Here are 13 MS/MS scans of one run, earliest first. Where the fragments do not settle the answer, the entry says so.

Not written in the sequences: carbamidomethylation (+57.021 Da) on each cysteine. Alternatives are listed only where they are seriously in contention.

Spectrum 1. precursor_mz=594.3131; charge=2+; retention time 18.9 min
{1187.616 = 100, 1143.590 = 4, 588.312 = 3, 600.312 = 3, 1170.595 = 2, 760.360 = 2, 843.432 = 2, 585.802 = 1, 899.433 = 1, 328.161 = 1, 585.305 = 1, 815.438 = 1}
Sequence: REGEKAAAEAR (60%) or other (40%)
Ion assignments:
{1187.616 = 100 <prec>, 1143.590 = 4 <?>, 588.312 = 3 <y6>, 600.312 = 3 <b5>, 1170.595 = 2 <?>, 760.360 = 2 <?>, 843.432 = 2 <?>, 585.802 = 1 <prec-17^2>, 899.433 = 1 <?>, 328.161 = 1 <?>, 585.305 = 1 <prec-18^2>, 815.438 = 1 <?>}

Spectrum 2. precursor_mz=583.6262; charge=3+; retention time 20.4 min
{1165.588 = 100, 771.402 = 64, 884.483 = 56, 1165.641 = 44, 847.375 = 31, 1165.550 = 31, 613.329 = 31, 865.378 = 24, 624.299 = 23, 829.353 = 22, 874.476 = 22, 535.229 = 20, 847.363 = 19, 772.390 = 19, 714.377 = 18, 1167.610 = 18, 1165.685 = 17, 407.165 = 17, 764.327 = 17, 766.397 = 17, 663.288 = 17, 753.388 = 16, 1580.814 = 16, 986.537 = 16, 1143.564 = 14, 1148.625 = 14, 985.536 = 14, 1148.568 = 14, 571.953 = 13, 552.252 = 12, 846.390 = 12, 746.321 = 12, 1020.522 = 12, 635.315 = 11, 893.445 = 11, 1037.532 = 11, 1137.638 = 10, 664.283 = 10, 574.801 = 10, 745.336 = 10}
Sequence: unidentified

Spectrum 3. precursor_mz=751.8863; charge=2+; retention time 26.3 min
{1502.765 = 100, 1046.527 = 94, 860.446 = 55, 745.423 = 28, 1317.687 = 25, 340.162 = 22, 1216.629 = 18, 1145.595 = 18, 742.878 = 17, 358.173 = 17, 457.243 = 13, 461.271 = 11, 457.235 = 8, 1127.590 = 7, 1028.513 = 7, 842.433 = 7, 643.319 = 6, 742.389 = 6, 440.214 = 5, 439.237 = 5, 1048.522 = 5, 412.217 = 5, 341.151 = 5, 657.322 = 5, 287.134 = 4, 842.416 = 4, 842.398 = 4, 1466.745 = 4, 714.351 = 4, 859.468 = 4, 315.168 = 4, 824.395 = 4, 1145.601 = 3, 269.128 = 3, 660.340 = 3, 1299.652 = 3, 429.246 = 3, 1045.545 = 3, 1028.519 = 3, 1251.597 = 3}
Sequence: NAKNTNDVNLGGSAK (35%) or other (65%)
Ion assignments:
{1502.765 = 100 <prec>, 1046.527 = 94 <?>, 860.446 = 55 <y9>, 745.423 = 28 <y8>, 1317.687 = 25 <y13>, 340.162 = 22 <?>, 1216.629 = 18 <?>, 1145.595 = 18 <?>, 742.878 = 17 <prec-18^2>, 358.173 = 17 <?>, 457.243 = 13 <?>, 461.271 = 11 <?>, 457.235 = 8 <?>, 1127.590 = 7 <?>, 1028.513 = 7 <?>, 842.433 = 7 <y9-18>, 643.319 = 6 <b6>, 742.389 = 6 <?>, 440.214 = 5 <?>, 439.237 = 5 <?>, 1048.522 = 5 <?>, 412.217 = 5 <?>, 341.151 = 5 <?>, 657.322 = 5 <?>, 287.134 = 4 <?>, 842.416 = 4 <?>, 842.398 = 4 <?>, 1466.745 = 4 <?>, 714.351 = 4 <?>, 859.468 = 4 <?>, 315.168 = 4 <y7-17^2>, 824.395 = 4 <?>, 1145.601 = 3 <?>, 269.128 = 3 <?>, 660.340 = 3 <?>, 1299.652 = 3 <y13-18>, 429.246 = 3 <?>, 1045.545 = 3 <?>, 1028.519 = 3 <?>, 1251.597 = 3 <?>}
Probable second peptide in the scan: NATAVWNGNIKEGK [z=2] - 287.134 b3 | 358.173 b4 | 457.243 b5 | 461.271 y4 | 859.468 y8 | 1045.545 y9

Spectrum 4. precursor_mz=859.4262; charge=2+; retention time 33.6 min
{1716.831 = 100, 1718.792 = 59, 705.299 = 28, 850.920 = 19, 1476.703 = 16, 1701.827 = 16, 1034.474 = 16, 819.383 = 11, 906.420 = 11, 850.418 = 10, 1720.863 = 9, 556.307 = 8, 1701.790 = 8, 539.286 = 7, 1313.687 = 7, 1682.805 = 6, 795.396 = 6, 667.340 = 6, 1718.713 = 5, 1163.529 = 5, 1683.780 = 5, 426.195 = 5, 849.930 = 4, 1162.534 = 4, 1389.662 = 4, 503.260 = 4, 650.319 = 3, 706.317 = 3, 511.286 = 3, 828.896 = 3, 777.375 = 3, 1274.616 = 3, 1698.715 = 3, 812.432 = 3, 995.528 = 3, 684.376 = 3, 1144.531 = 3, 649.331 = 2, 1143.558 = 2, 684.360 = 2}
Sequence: no confident match

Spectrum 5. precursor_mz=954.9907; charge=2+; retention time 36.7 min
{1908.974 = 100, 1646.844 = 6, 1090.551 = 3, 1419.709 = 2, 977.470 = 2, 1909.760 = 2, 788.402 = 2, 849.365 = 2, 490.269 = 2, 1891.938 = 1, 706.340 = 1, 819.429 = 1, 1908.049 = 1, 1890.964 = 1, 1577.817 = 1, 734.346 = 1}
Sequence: no peptide assigned

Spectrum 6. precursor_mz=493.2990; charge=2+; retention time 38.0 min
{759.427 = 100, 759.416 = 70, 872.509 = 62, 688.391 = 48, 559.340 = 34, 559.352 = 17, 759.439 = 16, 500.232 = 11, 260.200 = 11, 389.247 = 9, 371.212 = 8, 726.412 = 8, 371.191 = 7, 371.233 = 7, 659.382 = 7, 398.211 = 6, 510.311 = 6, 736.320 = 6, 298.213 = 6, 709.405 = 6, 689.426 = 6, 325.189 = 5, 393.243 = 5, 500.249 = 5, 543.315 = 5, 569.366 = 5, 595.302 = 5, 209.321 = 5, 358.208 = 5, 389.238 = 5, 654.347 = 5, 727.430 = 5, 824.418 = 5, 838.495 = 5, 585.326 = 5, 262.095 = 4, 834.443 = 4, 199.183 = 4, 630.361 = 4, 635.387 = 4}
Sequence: LLAEGIELK (99%)
Modifications: none
Chemical formula: C45H80N10O14
Precursor error: -2.1 ppm
Share of listed intensity explained: 56%
Protein match: Cysteine--tRNA ligase (cysS, A0A3M7TCP4)
Residues whose order the peaks leave open: G5-I6, L8-K9
Ion assignments:
{759.427 = 100 <y7>, 759.416 = 70 <?>, 872.509 = 62 <y8>, 688.391 = 48 <y6>, 559.340 = 34 <y5>, 559.352 = 17 <?>, 759.439 = 16 <?>, 500.232 = 11 <?>, 260.200 = 11 <y2>, 389.247 = 9 <?>, 371.212 = 8 <y7-18^2>, 726.412 = 8 <b7>, 371.191 = 7 <int(LAEG)>, 371.233 = 7 <y3-18>, 659.382 = 7 <?>, 398.211 = 6 <?>, 510.311 = 6 <?>, 736.320 = 6 <?>, 298.213 = 6 <b3>, 709.405 = 6 <?>, 689.426 = 6 <?>, 325.189 = 5 <?>, 393.243 = 5 <?>, 500.249 = 5 <?>, 543.315 = 5 <?>, 569.366 = 5 <?>, 595.302 = 5 <?>, 209.321 = 5 <?>, 358.208 = 5 <?>, 389.238 = 5 <y3>, 654.347 = 5 <?>, 727.430 = 5 <?>, 824.418 = 5 <?>, 838.495 = 5 <?>, 585.326 = 5 <?>, 262.095 = 4 <?>, 834.443 = 4 <?>, 199.183 = 4 <a2>, 630.361 = 4 <?>, 635.387 = 4 <?>}

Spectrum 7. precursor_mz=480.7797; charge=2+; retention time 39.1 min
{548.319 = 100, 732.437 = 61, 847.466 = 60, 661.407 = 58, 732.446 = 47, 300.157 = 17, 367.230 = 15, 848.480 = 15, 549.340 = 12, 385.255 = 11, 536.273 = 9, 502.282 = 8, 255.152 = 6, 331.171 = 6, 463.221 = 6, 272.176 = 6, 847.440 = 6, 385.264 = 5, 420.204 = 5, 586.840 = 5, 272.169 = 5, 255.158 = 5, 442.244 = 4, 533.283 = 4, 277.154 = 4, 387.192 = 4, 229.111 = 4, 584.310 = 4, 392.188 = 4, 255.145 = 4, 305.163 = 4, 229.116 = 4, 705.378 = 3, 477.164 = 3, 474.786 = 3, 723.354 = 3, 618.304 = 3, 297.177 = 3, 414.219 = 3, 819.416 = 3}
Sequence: none found

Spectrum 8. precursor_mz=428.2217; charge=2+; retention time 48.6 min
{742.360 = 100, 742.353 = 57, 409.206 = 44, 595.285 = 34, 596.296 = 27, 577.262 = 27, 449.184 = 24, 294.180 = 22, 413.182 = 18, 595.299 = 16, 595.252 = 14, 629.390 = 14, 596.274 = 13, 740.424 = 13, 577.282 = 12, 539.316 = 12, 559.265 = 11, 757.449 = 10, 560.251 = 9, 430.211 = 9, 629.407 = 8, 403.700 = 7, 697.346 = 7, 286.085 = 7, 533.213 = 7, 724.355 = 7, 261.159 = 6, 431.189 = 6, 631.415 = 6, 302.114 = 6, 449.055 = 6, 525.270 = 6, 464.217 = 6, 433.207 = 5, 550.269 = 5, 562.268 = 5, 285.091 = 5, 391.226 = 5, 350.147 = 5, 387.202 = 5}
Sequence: not identified

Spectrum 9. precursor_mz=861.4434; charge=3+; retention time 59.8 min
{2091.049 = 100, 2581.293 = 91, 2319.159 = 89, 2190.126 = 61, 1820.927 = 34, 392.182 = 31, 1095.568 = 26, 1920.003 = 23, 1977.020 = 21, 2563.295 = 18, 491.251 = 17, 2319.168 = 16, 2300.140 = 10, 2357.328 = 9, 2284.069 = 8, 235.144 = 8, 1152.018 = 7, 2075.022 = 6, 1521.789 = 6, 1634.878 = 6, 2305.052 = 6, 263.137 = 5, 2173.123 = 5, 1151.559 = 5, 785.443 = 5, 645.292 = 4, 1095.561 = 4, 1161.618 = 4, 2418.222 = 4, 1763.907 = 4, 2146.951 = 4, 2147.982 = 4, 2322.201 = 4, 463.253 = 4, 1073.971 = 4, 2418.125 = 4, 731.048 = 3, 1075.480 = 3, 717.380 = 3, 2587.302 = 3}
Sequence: unassigned
Seems to contain ions of: YVEVNGVGEINEISDKLFAEVEK [z=3] - 263.137 b2 | 392.182 b3 | 491.251 b4 | 1521.789 y13 | 1763.907 y15 | 1820.927 y16 | 1920.003 y17 | 1977.020 y18 | 2091.049 y19 | 2190.126 y20 | 2319.168 y21

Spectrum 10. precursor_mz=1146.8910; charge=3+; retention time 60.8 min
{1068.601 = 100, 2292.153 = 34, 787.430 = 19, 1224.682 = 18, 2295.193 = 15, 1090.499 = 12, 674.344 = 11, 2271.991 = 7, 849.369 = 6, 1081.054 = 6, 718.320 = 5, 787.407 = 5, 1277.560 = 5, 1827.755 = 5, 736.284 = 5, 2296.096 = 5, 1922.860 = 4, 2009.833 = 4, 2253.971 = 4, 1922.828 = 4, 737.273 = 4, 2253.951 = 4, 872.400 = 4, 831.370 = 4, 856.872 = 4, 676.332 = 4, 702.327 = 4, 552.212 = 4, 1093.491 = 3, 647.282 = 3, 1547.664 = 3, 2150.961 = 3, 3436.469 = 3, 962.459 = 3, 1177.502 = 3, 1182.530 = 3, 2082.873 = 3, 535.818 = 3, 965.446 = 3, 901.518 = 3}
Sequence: unknown
Seems to contain ions of: MIPCSLM[Oxidation]LEGEYGQSDICLGVPAIIGANGVEK [z=3] - 674.344 y7 | 702.327 b6 | 787.430 y8 | 849.369 b7 | 1068.601 y11 | 1277.560 b11 | 1827.755 b16

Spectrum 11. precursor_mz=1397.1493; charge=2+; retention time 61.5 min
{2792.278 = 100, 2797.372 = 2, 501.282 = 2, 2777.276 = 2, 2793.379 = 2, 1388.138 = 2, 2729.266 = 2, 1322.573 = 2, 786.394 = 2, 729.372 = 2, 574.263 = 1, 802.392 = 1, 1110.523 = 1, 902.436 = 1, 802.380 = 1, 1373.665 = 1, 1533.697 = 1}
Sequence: unidentified

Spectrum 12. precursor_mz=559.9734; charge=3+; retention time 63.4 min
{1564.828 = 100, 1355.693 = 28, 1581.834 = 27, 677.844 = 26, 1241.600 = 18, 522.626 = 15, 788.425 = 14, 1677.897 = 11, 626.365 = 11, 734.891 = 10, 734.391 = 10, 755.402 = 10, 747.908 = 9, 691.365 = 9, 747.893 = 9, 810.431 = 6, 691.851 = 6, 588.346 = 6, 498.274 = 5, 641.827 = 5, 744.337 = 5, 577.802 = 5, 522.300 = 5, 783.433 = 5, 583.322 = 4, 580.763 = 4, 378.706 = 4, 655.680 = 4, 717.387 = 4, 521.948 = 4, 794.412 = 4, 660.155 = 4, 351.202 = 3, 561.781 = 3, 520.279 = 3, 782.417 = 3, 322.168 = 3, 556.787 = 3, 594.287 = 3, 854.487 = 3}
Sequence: unassigned

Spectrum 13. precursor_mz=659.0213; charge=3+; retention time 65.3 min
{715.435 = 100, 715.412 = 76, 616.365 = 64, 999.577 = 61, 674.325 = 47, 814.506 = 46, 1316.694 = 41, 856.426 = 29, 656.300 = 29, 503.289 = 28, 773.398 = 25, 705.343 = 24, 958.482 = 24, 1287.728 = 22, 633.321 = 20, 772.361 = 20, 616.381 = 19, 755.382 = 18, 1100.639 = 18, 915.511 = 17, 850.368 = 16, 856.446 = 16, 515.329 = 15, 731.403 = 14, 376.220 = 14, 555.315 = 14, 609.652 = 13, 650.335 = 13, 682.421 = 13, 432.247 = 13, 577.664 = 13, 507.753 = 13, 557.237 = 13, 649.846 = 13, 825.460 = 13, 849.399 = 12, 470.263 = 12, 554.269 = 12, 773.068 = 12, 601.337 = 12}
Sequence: not identified
Seems to contain ions of: VACETLVTTGQVVLAGEVK [z=3] - 432.247 y4 | 616.365 y6 | 715.435 y7 | 814.506 y8 | 999.577 y10

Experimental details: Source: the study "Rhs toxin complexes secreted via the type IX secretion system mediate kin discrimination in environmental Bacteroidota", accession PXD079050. Sample origin: Chryseobacterium nematophagum. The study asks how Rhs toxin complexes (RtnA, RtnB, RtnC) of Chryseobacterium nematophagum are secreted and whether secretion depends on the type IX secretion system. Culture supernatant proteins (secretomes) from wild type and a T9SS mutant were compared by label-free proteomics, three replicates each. Overnight culture supernatants were filtered and proteins precipitated with TCA, then digested with trypsin by FASP. Peptides were run by nanoLC on a C18 Aurora column coupled to a timsTOF HT in DDA-PASEF mode. Sample conditions: material: culture supernatant (secreted proteins); time: overnight culture; extract: TCA precipitation. Proteins were digested with trypsin. Measurements were performed with timsTOF HT as the instrument.